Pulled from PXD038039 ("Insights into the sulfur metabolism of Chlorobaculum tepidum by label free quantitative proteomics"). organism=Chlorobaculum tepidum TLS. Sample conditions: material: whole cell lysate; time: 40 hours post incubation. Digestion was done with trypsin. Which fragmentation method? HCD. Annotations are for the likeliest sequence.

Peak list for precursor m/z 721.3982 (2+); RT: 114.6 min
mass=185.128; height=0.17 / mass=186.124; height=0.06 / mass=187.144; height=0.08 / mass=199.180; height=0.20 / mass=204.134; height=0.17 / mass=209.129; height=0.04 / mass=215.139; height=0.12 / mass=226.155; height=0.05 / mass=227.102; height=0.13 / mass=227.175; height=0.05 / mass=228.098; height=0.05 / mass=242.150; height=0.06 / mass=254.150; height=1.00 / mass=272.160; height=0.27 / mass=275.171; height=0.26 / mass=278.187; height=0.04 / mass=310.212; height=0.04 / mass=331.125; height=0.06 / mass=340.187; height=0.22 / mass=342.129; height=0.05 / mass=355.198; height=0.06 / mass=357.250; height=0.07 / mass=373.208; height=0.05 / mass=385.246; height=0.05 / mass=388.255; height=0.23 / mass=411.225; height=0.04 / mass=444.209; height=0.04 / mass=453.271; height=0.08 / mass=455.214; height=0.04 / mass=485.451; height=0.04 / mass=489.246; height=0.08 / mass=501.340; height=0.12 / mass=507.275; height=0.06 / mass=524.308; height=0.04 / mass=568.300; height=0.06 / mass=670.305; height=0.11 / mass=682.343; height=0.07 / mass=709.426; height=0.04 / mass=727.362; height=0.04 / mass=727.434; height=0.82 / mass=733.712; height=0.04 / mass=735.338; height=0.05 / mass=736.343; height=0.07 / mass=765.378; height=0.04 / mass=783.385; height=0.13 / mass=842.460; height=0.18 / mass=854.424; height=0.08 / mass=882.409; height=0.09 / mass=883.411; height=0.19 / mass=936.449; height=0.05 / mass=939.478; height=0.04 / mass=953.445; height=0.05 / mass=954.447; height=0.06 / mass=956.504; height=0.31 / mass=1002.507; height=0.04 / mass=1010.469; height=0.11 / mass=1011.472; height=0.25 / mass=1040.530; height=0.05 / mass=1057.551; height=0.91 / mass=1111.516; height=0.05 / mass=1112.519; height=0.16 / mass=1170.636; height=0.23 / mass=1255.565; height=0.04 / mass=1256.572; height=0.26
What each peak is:
  204.13 y2 +GK
  275.17 y3 +A
  388.26 y4 +L
  501.34 y5 +L
  727.43 y7 +PE
  842.46 y8 +D
  956.50 y9 +N
  1057.55 y10 +T
  1170.64 y11 +I
  272.16 b3 +GTL
  385.25 b4 +I
  186.12 y2-H2O
  709.43 y7-H2O
  939.48 y9-NH3
  1040.53 y10-NH3
  254.15 b3-H2O
  357.25 a4
  185.13 LA internal
  187.14 TL-CO internal
  199.18 LI-CO internal
  215.14 TL internal
  227.10 PE internal
  227.18 LI internal
  242.15 LAG internal
  331.13 TND internal
  340.19 PEL internal
  342.13 DPE internal
  444.21 ITND internal
  453.27 PELL internal
  455.21 DPEL internal
  524.31 PELLA internal
Rank 1: GTLITNDPELLAGK (0.99)
PTMs: none
Elemental formula: C63H108N16O22
Error: -0.4 ppm
Matched intensity: 70%
Backbone bonds with an ion: 9 of 13
Organism: Chlorobaculum tepidum
Precursor neutral mass: 1440.782 Da